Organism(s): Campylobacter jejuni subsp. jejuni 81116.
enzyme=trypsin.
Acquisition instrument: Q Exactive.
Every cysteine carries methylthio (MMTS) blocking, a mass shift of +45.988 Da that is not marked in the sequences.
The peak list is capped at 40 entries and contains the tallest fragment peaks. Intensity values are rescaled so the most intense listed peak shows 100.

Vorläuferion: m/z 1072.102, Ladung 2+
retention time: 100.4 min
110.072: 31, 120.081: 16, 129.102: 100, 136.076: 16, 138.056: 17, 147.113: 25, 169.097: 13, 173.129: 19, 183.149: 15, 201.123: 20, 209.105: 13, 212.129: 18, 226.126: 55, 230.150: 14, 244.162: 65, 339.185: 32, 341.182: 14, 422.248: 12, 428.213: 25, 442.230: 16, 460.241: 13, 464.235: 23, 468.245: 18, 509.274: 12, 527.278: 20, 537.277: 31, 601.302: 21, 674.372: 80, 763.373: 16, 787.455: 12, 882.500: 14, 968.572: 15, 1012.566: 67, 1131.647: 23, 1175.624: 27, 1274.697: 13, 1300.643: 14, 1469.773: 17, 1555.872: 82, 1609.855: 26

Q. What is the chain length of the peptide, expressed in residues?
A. It contains 20 residues.

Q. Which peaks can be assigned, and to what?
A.
147.113 y1 +K
464.235 y4 +STE
674.372 y6 +PI
787.455 y7 +L
1012.566 y9 +PQ
1175.624 y10 +Y
1274.697 y11 +V
1555.872 y14 +PAI
201.123 b2 +SL
460.241 b5 +TGT
968.572 b10
1131.647 b11 +Y
129.102 y1-H2O
341.182 b4-H2O
442.230 b5-H2O
173.129 a2
169.097 int(PA)
230.150 int(TK)
136.076 Y immonium

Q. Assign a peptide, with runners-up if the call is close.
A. SLTGTKPAIVYPQLPISTEK, 99%

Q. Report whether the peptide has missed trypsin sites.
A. No, none.

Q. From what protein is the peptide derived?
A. Cytochrome-c peroxidase (F0J77_06135, A0A5Y9EXZ0), residues 316 to 335; the same sequence is also encoded elsewhere (other genes: 11).